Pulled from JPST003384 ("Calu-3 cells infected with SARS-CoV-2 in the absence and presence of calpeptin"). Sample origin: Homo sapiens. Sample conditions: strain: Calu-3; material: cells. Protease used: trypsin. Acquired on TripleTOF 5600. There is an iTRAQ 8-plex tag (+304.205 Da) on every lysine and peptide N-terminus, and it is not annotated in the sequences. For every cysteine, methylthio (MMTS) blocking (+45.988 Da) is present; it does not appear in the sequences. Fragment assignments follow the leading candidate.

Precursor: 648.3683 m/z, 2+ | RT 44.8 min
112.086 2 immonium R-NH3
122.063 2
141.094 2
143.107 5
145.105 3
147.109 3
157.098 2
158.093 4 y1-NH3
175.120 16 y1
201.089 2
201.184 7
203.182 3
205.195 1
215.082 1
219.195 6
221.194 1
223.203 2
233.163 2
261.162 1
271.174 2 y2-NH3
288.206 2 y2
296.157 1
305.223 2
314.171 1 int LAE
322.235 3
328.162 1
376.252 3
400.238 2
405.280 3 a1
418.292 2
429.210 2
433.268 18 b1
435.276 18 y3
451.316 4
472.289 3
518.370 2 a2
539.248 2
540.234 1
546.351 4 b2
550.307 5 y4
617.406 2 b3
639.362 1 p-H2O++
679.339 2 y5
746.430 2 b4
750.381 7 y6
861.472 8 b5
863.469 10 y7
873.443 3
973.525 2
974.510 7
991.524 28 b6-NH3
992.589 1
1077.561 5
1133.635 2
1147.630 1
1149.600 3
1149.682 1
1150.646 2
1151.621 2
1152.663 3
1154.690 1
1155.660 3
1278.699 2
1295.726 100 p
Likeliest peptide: QLAEDFLR
Reliability: 99%
Not ruled out: nothing close
Calculated monoisotopic mass: 1294.7188 Da
Share of listed intensity explained: 69%
Bond coverage: 7 of 7
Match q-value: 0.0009
Protein: Probable ATP-dependent RNA helicase DDX17 (DDX17, Q92841)
Position in protein: 365-372
Measured neutral mass: 1294.722 Da
Stretches of unproven order: none